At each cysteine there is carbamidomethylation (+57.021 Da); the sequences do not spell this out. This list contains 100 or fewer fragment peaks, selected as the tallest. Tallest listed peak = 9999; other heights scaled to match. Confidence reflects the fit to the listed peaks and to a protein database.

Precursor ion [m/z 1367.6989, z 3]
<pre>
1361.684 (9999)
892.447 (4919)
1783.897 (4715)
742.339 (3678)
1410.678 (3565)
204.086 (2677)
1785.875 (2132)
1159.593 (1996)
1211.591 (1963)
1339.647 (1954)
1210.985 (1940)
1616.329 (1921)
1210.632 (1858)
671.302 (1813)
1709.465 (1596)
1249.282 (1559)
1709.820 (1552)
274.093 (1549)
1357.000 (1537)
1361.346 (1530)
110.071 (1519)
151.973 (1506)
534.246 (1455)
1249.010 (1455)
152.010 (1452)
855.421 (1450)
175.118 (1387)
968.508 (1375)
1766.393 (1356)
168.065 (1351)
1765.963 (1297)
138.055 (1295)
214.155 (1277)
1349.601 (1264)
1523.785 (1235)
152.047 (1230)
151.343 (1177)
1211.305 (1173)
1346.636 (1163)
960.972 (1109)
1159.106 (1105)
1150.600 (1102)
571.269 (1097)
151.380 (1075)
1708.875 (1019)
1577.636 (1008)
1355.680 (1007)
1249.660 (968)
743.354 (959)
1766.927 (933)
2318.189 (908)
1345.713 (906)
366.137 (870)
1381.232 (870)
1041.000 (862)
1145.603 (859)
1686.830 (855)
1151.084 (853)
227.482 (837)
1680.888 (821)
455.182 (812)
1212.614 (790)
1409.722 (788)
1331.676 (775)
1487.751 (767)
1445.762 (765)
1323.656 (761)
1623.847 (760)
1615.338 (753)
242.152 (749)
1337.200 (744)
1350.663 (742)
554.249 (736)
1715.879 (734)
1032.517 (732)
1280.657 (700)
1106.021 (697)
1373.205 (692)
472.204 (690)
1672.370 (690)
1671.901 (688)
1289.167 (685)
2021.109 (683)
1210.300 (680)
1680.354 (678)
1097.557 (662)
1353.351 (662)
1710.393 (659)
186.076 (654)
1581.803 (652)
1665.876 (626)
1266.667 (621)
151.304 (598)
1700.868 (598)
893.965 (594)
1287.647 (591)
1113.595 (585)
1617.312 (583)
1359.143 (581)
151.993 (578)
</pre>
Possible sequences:
#1 QIDDVLSVASVRPAVLQVECHPYLAQNELIAHCQAR isolated at M+1	likely, 70%
#2 QIDDVLSVASVRPAVLQ[Deamidated]VECHPYLAQNELIAHCQAR	unlikely, 20%
#3 something unlisted	unlikely, 10%
Organism: Bos taurus | Observed mass: 4100.075 Da (M+1 peak)
Assigned peaks (best match): precursor-NH3+++ = 1361.68, y15++ = 892.45, y15 = 1783.90, y6 = 742.34, y12 = 1410.68, y10 = 1211.59, y11 = 1339.65, y5 = 671.30, precursor-H2O+++ = 1361.35, immonium H = 110.07, y4 = 534.25, y7 = 855.42, y1 = 175.12, y8 = 968.51, a2 = 214.16, y13 = 1523.79, y16++ = 960.97, b21++ = 1159.11, b21-NH3++ = 1150.60, b5 = 571.27, y30++ = 1708.88, b24++ = 1345.71, b25++ = 1381.23, y17++ = 1041.00, y14 = 1686.83, b4-NH3 = 455.18, b2 = 242.15, b24-NH3++ = 1337.20, b5-NH3 = 554.25, b23-NH3++ = 1280.66, b4 = 472.20, b23++ = 1289.17, y9 = 1097.56, b12-NH3 = 1266.67

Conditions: The material is from Bos taurus. Experimental condition: strain: Holstein; material: rumen epithelium. Proteins were subjected to digestion with trypsin. Acquisition: HCD on Q Exactive HF.